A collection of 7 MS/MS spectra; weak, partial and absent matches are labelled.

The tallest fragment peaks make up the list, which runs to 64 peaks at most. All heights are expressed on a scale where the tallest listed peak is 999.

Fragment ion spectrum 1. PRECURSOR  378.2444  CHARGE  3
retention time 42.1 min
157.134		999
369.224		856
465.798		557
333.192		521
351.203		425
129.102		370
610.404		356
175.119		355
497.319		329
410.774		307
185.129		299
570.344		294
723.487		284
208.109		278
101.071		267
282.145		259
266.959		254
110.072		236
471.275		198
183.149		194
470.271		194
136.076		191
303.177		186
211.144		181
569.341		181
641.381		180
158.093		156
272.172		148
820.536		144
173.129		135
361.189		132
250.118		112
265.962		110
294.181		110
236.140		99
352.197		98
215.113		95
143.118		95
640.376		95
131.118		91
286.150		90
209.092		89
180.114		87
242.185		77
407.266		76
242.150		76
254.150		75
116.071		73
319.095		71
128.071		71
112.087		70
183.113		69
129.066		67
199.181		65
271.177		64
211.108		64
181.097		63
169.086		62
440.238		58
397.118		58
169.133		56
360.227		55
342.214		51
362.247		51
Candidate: ALQPLLKPPR (prob. 75%)
Marked peaks: 101.071 is immonium Q, 112.087 is immonium R-NH3, 157.134 is a2, 158.093 is y1-NH3, 175.119 is y1, 185.129 is b2, 272.172 is y2, 352.197 is y3-NH3, 362.247 is y6(2+), 369.224 is y3, 410.774 is y7(2+), 497.319 is y4, 610.404 is y5, 723.487 is y6, 820.536 is y7

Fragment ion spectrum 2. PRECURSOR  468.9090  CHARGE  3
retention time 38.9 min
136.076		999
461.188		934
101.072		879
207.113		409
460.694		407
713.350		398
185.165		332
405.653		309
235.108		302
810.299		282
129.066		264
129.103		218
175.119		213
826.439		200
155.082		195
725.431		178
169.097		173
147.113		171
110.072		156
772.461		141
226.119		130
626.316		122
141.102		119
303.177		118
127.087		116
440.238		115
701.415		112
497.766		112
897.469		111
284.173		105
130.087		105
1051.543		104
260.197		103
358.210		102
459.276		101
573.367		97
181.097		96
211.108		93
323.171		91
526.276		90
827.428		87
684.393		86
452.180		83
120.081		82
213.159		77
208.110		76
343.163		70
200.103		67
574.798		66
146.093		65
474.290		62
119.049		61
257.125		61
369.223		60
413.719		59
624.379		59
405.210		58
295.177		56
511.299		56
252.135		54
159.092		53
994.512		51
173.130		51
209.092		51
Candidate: GAQPGPALSWHQR (prob. 75%)
Marked peaks: 101.072 is a2, 110.072 is immonium H, 129.066 is b2, 159.092 is immonium W, 175.119 is y1, 226.119 is internal GPA, 252.135 is internal PGP, 257.125 is b3, 303.177 is y2, 323.171 is internal PGPA, 405.210 is y6-NH3(2+), 413.719 is y6(2+), 440.238 is y3, 497.766 is y8(2+), 526.276 is y9(2+), 574.798 is y10(2+), 626.316 is y4, 713.350 is y5, 826.439 is y6, 897.469 is y7, 1051.543 is y9

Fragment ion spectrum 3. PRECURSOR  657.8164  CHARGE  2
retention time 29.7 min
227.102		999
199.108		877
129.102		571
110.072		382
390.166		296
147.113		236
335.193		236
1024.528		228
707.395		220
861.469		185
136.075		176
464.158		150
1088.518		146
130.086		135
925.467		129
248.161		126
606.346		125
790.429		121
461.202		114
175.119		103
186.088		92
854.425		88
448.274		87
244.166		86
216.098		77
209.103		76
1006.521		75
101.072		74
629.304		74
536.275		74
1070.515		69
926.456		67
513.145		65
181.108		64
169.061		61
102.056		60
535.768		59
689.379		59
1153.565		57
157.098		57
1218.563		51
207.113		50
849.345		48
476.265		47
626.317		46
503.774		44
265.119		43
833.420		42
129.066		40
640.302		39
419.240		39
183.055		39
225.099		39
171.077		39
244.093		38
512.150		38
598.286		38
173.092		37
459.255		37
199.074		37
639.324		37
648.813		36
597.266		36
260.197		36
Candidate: PEYAM(+15.99)TGTLSTK (prob. 99%)
Formula: C56H91N13O21S
Bond coverage: 9 of 11
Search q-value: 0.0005
Taxon: Arabidopsis thaliana
Order taken from the database: P1-E2, G7-T8
Marked peaks: 102.056 is immonium E, 129.102 is y1-H2O, 130.086 is y1-NH3, 136.075 is immonium Y, 147.113 is y1, 199.108 is a2, 227.102 is b2, 248.161 is y2, 335.193 is y3, 390.166 is b3, 448.274 is y4, 461.202 is b4, 535.768 is y10-H2O(2+), 606.346 is y6, 648.813 is parent-H2O(2+), 689.379 is y7-H2O, 707.395 is y7, 790.429 is y8-CH4SO, 849.345 is b8-H2O, 854.425 is y8, 861.469 is y9-CH4SO, 925.467 is y9, 1024.528 is y10-CH4SO, 1070.515 is y10-H2O

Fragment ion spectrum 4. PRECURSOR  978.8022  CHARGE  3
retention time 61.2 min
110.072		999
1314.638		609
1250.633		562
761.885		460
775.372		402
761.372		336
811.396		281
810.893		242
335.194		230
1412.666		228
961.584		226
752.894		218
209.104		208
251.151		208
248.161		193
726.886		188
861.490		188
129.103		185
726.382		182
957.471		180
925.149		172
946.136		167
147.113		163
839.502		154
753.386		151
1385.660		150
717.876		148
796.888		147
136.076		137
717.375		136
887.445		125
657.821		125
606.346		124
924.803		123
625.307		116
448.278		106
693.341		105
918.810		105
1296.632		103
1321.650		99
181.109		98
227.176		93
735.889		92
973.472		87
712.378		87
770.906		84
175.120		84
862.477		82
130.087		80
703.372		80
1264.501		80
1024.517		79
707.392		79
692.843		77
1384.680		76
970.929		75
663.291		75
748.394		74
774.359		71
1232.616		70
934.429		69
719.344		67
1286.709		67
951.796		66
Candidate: LHS(+79.97)TRVLGTFGYHAPEYAM(+15.99)TGTLSTK (prob. 50%); LHST(+79.97)RVLGTFGYHAPEYAM(+15.99)TGTLSTK (prob. 40%)
The site of the modification is ambiguous.
Taxon: Arabidopsis thaliana
Marked peaks under the best match: 110.072 is immonium H, 129.103 is y1-H2O, 130.087 is y1-NH3, 136.076 is immonium Y, 147.113 is y1, 181.109 is internal HA-CO, 209.104 is internal HA, 248.161 is y2, 251.151 is b2, 335.194 is y3, 448.278 is y4, 606.346 is y6, 625.307 is b11(2+), 657.821 is y12(2+), 693.341 is y13(2+), 707.392 is y7, 726.382 is b13-H3PO4(2+), 726.886 is b13-H3PO4(2+) iso1, 761.885 is b14-H3PO4(2+), 774.359 is b6, 775.372 is b13(2+), 810.893 is b14(2+), 811.396 is b14(2+) iso1, 887.445 is b7, 946.136 is parent-H3PO4(3+), 957.471 is parent-CH4SO(3+), 1250.633 is y23-NH3(2+), 1296.632 is y12-H2O, 1314.638 is y12, 1384.680 is a12, 1385.660 is y13, 1412.666 is b12

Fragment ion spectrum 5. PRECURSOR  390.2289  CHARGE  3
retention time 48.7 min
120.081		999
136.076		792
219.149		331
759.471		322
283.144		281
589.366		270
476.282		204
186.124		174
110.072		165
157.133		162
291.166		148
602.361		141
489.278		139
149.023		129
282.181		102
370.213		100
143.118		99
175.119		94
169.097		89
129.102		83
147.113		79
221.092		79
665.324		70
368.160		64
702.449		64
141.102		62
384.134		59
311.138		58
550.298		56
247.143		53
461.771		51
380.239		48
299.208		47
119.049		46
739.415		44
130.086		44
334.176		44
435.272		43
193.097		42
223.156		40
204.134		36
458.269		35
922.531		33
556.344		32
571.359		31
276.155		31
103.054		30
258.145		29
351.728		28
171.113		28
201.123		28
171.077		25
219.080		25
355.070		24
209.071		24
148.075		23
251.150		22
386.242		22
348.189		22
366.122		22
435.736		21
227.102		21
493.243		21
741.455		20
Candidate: VFYGILK(+57.02)SGK (prob. 75%)
Marked peaks: 120.081 is immonium F, 129.102 is y1-H2O, 130.086 is y1-NH3, 136.076 is immonium Y, 143.118 is internal GI-CO, 147.113 is y1, 171.113 is internal GI, 186.124 is y2-H2O, 193.097 is internal YG-CO, 204.134 is y2, 219.149 is a2, 221.092 is internal YG, 247.143 is b2, 283.144 is internal FY-CO, 291.166 is y3, 299.208 is internal LK(+57.02), 311.138 is internal FY, 334.176 is internal YGI, 351.728 is y6(2+), 368.160 is internal FYG, 380.239 is y7(2+), 386.242 is internal LK(+57.02)S, 458.269 is y4-H2O, 461.771 is y8(2+), 476.282 is y4, 571.359 is y5-H2O, 589.366 is y5, 702.449 is y6, 741.455 is y7-H2O, 759.471 is y7, 922.531 is y8

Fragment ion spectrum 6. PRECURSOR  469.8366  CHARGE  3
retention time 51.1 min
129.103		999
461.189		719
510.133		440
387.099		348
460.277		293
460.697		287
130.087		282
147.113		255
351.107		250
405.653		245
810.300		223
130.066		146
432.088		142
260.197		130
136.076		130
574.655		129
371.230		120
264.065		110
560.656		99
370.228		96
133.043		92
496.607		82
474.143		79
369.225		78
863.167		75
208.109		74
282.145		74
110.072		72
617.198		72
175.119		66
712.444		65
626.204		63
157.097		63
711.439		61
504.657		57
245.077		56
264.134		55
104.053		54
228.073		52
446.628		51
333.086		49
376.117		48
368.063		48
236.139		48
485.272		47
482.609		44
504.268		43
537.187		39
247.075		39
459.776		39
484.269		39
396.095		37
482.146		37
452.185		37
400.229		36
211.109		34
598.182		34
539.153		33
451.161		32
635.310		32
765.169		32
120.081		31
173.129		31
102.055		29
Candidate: GVC(+57.02)GDMDMDEIK, carrying a potassium ion in place of a proton (+37.956 Da) at an undetermined site (prob. 40%)
Marked peaks: 102.055 is immonium E, 104.053 is immonium M, 129.103 is a2, 130.087 is y1-NH3, 133.043 is immonium C(cam), 147.113 is y1, 157.097 is b2, 260.197 is y2, 371.230 is y3-H2O, 376.117 is internal MDE, 504.268 is y4, 537.187 is y9-H2O(2+), 617.198 is y10-H2O(2+), 626.204 is y10(2+), 635.310 is y5

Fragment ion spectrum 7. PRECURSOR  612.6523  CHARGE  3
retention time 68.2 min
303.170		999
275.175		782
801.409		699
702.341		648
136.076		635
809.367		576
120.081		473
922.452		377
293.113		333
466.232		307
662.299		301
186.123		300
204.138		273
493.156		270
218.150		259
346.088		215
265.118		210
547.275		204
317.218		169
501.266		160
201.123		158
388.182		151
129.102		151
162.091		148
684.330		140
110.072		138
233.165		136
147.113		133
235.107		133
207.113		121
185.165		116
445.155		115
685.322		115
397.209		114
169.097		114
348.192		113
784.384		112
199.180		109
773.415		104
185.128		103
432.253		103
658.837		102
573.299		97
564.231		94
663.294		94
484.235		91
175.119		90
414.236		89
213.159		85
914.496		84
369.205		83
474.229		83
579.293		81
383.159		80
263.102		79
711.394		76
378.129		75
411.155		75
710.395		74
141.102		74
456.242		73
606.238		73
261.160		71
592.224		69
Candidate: DIK(+57.02)SSNVLLFDDDVAK (prob. 40%); (+57.02)-DIKSSNVLLFDDDVAK (prob. 30%); D(+57.02)IKSSNVLLFDDDVAK (prob. 5%)
The site of the modification is ambiguous.
Marked peaks under the best match: 120.081 is immonium F, 129.102 is y1-H2O, 147.113 is y1, 201.123 is a2, 218.150 is y2, 317.218 is y3, 346.088 is internal DDD, 378.129 is internal FDD, 388.182 is internal SSNV, 397.209 is b3-NH3, 414.236 is b3, 445.155 is internal DDDV, 474.229 is internal K(+57.02)SSN, 484.235 is b4-NH3, 493.156 is internal FDDD, 501.266 is b4, 547.275 is y5, 662.299 is y6, 684.330 is b6-H2O, 685.322 is b6-NH3, 702.341 is b6, 773.415 is a7, 784.384 is b7-NH3, 801.409 is b7, 809.367 is y7, 914.496 is b8, 922.452 is y8

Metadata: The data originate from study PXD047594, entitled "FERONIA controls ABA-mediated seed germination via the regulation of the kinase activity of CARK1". Material from Arabidopsis thaliana was analysed. IP pull-down proteins on beads denatured in GdmCl, filter-aided trypsin digestion (10 kDa), C18 stage-tip desalting; nanoLC C18 90 min gradient on Q Exactive HF-X, positive DDA top-20 HCD. Sample conditions: material: immunoprecipitated protein; extract: immunoprecipitation, tryptic digest. Protease for the digest: trypsin. Fragmented by HCD.